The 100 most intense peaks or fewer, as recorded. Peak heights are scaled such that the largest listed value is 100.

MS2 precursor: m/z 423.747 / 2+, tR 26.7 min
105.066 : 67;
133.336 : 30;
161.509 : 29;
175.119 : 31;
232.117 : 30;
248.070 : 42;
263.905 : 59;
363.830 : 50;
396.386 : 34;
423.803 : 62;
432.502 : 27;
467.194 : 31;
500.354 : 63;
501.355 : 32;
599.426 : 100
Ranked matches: {"SC(cam)VIVIR": "toss-up", "SC(cam)VIVLR": "long shot"}
These differ only by I and L, which have the same mass.
Peak annotations (first sequence): 175.119 [y1], 500.354 [y4], 599.426 [y5], 248.070 [b2], 501.355 [y4 iso1]

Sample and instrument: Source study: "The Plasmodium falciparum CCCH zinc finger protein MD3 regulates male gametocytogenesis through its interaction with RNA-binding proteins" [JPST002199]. Sample details: organism: Plasmodium falciparum. Cleavage enzyme: trypsin. Fragmentation method: HCD.